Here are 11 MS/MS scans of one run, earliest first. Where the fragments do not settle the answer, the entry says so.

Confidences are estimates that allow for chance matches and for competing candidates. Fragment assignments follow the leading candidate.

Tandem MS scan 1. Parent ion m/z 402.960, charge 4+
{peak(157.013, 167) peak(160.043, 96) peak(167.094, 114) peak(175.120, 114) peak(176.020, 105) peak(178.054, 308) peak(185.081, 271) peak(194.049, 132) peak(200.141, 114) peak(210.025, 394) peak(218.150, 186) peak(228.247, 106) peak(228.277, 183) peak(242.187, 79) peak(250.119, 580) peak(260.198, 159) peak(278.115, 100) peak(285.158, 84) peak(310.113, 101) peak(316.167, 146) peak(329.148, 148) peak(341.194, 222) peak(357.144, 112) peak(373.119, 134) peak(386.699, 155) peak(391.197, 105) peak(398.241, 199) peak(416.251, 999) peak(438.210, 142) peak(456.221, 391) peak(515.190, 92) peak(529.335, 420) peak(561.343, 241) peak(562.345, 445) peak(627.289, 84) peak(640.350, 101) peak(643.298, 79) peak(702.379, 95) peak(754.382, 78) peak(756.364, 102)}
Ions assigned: y2 +H[Carbamidomethyl]K at 341.194, y3 +D at 456.221, y4++ +I at 285.158, y5 +A at 640.350, y6 +N at 754.382, b2 +LK at 242.187, b7 at 756.364, y3-H2O at 438.210, y11-NH3++ at 627.289
What it could be:
  LKPDC[Carbamidomethyl]AAVNAIDH[Carbamidomethyl]K [0.75]

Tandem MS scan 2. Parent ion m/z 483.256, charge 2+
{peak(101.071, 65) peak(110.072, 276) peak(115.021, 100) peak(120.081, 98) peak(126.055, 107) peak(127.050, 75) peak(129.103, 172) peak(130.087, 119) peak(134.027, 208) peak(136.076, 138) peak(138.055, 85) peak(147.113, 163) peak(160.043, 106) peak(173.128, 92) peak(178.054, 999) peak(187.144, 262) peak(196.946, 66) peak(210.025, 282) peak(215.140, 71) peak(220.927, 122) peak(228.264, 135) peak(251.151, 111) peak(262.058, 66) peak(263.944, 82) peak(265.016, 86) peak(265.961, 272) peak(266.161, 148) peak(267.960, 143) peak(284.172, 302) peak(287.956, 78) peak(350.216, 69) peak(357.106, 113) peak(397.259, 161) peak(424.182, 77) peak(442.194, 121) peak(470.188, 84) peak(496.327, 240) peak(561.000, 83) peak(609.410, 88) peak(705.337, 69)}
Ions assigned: y1 +K at 147.113, y2 +H at 284.172, y3 +I at 397.259, y4 +V at 496.327, y5 +L at 609.410, b4 at 357.106, b5 +L at 470.188, y1-H2O at 129.103, y1-NH3 at 130.087, y2-H2O at 266.161, a5 at 442.194, imm H at 110.072
What it could be:
  DGD[Dehydrated]SLVIHK [0.30]
  D[Dehydrated]GDSLVIHK [0.30]
  DGDS[Dehydrated]LVIHK [0.25]

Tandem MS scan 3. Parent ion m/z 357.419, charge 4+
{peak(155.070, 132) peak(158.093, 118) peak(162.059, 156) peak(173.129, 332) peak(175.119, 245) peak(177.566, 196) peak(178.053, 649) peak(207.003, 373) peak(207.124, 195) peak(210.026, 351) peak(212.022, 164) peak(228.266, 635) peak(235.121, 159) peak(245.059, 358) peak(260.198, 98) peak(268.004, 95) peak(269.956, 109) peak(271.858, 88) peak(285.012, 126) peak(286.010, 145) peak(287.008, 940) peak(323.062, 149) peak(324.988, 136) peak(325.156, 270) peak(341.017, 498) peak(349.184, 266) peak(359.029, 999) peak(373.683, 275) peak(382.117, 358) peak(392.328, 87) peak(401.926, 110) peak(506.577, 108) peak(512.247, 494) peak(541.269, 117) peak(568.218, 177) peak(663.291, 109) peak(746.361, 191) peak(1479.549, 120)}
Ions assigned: y1 +R at 175.119, y3 +SS at 349.184, y4 +Y at 512.247, y5++ +H at 325.156, y6 +P at 746.361, y6++ at 373.683, b2 +M[Oxidation]D[Dehydrated] at 245.059, b3 +H at 382.117, b5 +VS at 568.218, y1-NH3 at 158.093, b6-H2O at 663.291
What it could be:
  M[Oxidation]D[Dehydrated]HVSIPHYSSR [0.80]
  M[Oxidation]DHVS[Dehydrated]IPHYSSR [0.10]

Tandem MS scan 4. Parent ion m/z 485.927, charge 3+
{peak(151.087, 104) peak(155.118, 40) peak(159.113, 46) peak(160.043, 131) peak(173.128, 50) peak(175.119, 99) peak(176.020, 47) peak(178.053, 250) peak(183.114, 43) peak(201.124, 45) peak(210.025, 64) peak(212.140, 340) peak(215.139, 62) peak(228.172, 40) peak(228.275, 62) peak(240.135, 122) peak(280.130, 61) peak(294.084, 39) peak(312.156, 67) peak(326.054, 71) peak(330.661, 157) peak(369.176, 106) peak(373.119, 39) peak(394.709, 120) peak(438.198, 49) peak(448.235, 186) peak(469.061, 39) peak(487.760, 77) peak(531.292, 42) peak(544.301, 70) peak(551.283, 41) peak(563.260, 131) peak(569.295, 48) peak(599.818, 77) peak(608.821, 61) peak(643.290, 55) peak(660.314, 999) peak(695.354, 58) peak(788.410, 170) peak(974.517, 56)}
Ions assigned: y1 +R at 175.119, y3 +C[Carbamidomethyl]I at 448.235, y4 +D at 563.260, y5 +P at 660.314, y5++ at 330.661, y6 +K at 788.410, y6++ at 394.709, y8 +SV at 974.517, y8++ at 487.760, y9++ +L at 544.301, y10++ +E[Dehydrated] at 599.818, b4 at 369.176, b6 +LS at 569.295, y5-NH3 at 643.290, b3-H2O at 240.135, b6-H2O at 551.283, int TV-CO at 173.128, int TV-H2O at 183.114, int TV at 201.124, int VK at 228.172, int TVE[Dehydrated] at 312.156, int PDC[Carbamidomethyl] at 373.119
What it could be:
  GTVE[Dehydrated]LSVKPDC[Carbamidomethyl]IR [0.50]
  GT[Dehydrated]VELSVKPDC[Carbamidomethyl]IR [0.40]

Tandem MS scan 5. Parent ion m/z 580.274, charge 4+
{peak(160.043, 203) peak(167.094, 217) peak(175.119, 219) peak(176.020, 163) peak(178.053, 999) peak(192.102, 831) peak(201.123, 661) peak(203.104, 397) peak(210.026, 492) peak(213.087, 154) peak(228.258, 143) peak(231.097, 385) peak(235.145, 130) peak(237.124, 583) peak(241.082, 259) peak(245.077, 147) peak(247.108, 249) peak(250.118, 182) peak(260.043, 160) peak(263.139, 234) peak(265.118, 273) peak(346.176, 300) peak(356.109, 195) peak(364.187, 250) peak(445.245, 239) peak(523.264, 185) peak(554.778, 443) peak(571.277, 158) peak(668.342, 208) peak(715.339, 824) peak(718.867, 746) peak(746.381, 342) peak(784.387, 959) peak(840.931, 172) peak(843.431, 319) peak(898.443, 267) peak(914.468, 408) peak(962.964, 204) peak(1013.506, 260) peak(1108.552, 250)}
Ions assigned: y1 +R at 175.119, y6 at 715.339, y7 +K at 843.431, y8 +A at 914.468, b2 +YT at 265.118, b2-H2O at 247.108, a2 at 237.124
What it could be:
  YTEEDIM[Oxidation]NNLYAKPENAER at M+2 [0.80]

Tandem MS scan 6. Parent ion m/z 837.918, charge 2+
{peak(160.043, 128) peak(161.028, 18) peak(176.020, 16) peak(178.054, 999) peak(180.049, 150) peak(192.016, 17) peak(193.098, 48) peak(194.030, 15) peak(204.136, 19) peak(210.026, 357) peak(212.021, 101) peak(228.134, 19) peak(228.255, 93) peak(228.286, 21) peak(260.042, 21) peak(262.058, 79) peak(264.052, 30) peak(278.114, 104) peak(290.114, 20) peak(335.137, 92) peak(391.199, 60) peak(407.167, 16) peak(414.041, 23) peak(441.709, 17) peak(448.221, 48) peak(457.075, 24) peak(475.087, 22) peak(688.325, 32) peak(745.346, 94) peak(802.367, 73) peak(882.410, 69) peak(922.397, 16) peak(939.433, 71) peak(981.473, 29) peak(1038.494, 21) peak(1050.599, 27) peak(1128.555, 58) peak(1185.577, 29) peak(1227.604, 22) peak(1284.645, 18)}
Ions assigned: y6 at 688.325, y7 +G at 745.346, y8 +H at 882.410, y8++ at 441.709, y9 +V at 981.473, y10 +F at 1128.555, y11 +V at 1227.604, b2 +[Carbamidomethyl]-YN at 335.137, b3 +L at 448.221, a1 at 193.098
What it could be:
  [Carbamidomethyl]-YNLVFVHGPDQNSK [0.65]

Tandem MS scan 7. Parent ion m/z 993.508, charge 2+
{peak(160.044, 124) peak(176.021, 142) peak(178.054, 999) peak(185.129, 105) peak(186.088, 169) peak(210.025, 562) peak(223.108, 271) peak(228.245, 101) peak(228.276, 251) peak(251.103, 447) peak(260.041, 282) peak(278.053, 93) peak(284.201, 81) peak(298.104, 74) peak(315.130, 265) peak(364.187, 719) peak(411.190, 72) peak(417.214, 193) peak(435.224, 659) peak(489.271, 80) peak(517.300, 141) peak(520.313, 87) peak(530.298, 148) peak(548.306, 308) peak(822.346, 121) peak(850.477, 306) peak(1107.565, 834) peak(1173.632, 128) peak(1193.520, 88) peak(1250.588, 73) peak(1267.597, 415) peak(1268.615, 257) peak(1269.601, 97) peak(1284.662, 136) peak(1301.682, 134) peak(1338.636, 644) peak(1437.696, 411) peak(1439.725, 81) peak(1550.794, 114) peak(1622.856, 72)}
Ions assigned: y5 at 517.300, y8 +PHV at 850.477, y10 +PC[Carbamidomethyl] at 1107.565, y11 +C[Carbamidomethyl] at 1267.597, y12 +A at 1338.636, y13 +V at 1437.696, y14 +L at 1550.794, b2 +SY at 251.103, b3 +L at 364.187, b4 +A at 435.224, b5 +L at 548.306, b4-H2O at 417.214, b5-H2O at 530.298, a2 at 223.108, a5 at 520.313, int LA at 185.129
What it could be:
  SYLALVAC[Carbamidomethyl]PC[Carbamidomethyl]PHVAEGLK at M+1 [0.99]

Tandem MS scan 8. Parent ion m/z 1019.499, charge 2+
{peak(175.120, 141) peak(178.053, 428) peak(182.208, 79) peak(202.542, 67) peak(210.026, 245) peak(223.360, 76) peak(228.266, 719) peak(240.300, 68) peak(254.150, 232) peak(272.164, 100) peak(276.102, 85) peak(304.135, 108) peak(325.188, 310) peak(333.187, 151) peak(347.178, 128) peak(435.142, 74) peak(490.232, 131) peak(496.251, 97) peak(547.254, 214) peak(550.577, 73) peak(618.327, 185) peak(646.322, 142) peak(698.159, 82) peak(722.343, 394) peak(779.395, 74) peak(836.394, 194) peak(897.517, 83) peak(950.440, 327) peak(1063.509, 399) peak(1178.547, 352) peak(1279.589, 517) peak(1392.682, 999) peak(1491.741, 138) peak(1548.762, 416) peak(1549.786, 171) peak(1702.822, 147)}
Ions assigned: y1 +R at 175.120, y3 +SA at 333.187, y4 +Y at 496.251, y6 +PE at 722.343, y7 +N at 836.394, y8 +N at 950.440, y9 +I at 1063.509, y10 +D at 1178.547, y11 +T at 1279.589, y12 +L at 1392.682, y13 +V at 1491.741, y14 +G at 1548.762, b2 +[Carbamidomethyl]-LT at 272.164, b4 +AM[Oxidation] at 490.232, b5 +G at 547.254, b6 +V at 646.322, b2-H2O at 254.150, b3-H2O at 325.188, a6 at 618.327, int AM[Oxidation]G at 276.102
What it could be:
  [Carbamidomethyl]-LTAM[Oxidation]GVLTDINNPEYSAR [0.70]

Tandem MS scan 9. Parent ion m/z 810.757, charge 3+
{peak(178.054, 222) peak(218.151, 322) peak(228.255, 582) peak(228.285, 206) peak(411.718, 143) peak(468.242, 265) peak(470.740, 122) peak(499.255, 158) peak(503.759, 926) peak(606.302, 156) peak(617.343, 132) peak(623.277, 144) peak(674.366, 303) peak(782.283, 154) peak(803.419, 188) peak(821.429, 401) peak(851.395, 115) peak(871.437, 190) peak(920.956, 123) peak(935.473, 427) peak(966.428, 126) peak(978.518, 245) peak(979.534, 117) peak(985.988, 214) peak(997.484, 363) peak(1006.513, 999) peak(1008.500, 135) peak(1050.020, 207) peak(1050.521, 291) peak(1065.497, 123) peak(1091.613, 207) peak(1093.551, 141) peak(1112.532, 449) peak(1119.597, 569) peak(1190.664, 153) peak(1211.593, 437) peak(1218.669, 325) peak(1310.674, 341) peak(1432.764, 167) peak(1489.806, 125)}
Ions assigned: y2 +AK at 218.151, y7 at 803.419, y8++ +H at 470.740, y9 +G at 997.484, y9++ at 499.255, y10 +D at 1112.532, y11 +V at 1211.593, y11++ at 606.302, y12 +V at 1310.674, b5 at 617.343, b6 +G at 674.366, b7 +F at 821.429, b8 +N at 935.473, b8++ at 468.242, b9 +A at 1006.513, b9++ at 503.759, b10 +L at 1119.597, b11 +V at 1218.669, b13 +VD at 1432.764, b14 +G at 1489.806, b16++ +HD at 871.437, b19++ +VEE at 1050.020, a9 at 978.518, a11 at 1190.664, b19++ iso1 at 1050.521
What it could be:
  RLEAFGFNALVVDGHDVEELAK at M+1 [0.99]

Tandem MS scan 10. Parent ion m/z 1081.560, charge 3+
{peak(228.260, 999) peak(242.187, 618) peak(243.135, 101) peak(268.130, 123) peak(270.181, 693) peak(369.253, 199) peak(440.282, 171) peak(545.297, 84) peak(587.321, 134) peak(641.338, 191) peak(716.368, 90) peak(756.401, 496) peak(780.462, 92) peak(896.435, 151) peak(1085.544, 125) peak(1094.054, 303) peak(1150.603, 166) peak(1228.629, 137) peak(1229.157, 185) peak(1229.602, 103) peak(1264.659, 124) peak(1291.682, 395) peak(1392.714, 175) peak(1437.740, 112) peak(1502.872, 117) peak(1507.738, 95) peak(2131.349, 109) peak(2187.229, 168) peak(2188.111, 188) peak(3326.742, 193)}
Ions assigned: y7 at 756.401, y12 at 1291.682, y13 +T at 1392.714, y14 +D at 1507.738, y16++ +HF at 896.435, y20++ at 1094.054, y21++ +I at 1150.603, y23++ +GV at 1228.629, y27++ at 1437.740, b2 +[Carbamidomethyl]-VL at 270.181, b3 +V at 369.253, b4 +A at 440.282, b5 +M[Oxidation] at 587.321, b6 +E at 716.368, y6-H2O at 641.338, y20-NH3++ at 1085.544, a2 at 242.187
What it could be:
  [Carbamidomethyl]-VLVAM[Oxidation]EAGVIPANLHFDTPNPNIPALNEGR [0.40]

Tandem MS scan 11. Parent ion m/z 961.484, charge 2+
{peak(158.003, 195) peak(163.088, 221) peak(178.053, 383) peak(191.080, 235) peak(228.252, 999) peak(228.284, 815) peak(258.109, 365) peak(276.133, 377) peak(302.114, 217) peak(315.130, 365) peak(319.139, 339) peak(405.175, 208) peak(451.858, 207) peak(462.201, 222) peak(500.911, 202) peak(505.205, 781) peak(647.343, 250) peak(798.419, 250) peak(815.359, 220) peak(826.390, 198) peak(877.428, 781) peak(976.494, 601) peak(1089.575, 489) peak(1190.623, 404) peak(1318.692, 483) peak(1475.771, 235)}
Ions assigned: y6 at 647.343, y8 +TE at 877.428, y9 +V at 976.494, y10 +L at 1089.575, y11 +T at 1190.623, y12 +Q at 1318.692, b1 +[Carbamyl]-F at 191.080, b2 +Q at 319.139, b4 +EG at 505.205, b2-NH3 at 302.114, b7-H2O at 815.359, a1 at 163.088, int QE at 258.109, int QEG at 315.130
What it could be:
  [Carbamyl]-FQEGVQTLVTESENVAK [0.65]

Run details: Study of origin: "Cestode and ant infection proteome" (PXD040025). The material is from Temnothorax nylanderi. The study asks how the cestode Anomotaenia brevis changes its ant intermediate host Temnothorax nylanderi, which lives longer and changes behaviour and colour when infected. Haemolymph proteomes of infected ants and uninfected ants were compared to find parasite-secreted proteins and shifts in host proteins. The protein sample was treated with trypsin for digestion. Setup: Q Exactive HF, HCD.